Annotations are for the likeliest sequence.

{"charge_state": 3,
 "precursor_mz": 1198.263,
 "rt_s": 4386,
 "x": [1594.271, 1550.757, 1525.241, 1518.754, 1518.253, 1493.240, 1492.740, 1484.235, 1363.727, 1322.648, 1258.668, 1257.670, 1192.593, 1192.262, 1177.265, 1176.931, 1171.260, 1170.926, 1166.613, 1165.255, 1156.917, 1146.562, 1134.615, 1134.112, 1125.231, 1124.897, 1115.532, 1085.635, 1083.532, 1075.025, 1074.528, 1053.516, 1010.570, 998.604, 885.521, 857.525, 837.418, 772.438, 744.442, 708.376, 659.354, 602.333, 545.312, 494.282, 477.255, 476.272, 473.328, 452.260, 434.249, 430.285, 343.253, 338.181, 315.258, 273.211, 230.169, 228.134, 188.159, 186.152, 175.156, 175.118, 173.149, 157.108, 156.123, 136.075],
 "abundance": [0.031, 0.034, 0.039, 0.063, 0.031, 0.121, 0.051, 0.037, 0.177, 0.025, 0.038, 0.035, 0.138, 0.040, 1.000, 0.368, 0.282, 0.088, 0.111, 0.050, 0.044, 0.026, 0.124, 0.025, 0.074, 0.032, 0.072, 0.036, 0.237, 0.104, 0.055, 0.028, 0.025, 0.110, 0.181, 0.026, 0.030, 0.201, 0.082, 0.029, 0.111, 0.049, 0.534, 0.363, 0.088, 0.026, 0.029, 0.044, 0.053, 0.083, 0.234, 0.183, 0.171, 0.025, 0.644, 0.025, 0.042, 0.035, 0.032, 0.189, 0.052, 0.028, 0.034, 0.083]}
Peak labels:
m/z 175.118: y1
m/z 338.181: y2
m/z 494.282: y3
m/z 708.376: y5
m/z 837.418: y6
m/z 1115.532: y16(2+)
m/z 343.253: b1
m/z 430.285: b2
m/z 545.312: b3
m/z 602.333: b4
m/z 659.354: b5
m/z 772.438: b6
m/z 885.521: b7
m/z 998.604: b8
m/z 1085.635: b9
m/z 1363.727: b11
m/z 1492.740: b23(2+)
m/z 157.108: y1-H2O
m/z 476.272: y3-H2O
m/z 477.255: y3-NH3
m/z 1083.532: y16-CH4SO(2+)
m/z 1484.235: b23-NH3(2+)
m/z 315.258: a1
m/z 744.442: a6
m/z 857.525: a7
m/z 1176.931: prec-CH4SO(3+)
m/z 1192.262: prec-H2O(3+)
m/z 1192.593: prec-NH3(3+)
m/z 228.134: int. GGL
m/z 136.075: Y immonium
m/z 230.169: tag ion
m/z 1177.265: prec-CH4SO(3+) 13C
m/z 1493.240: b23(2+) 13C
Possible sequences:
- [TMT6plex]-LSDGGLLLSYDGSSYTTYM[Oxidation]K[TMT6plex]EEVDRYR	99%
Modified residues: a TMT 6/10/11-plex tag on the N-terminus, oxidation on M19 and a TMT 6/10/11-plex tag on K20 | Elemental formula: C152[13C]8H248N36[15N]2O53S | Share of listed intensity explained: 77% | Cleavages seen: 16 of 26 | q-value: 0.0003 | Protein: Acetyl-CoA carboxylase 1 (Acaca, Q5SWU9) | Species: Mus musculus | Stretches of unproven order: Y10-D11, G12-E21

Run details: Source organism: Mus musculus. Conditions of this sample: material: CD4+ T cell blasts; extract: streptavidin affinity purification; mixed: p110δ-AviTag vs control pull-down, unstimulated vs TCR-stimulated. Enzymatic digestion was performed using trypsin. Instrument: Q Exactive Plus; fragmentation: HCD.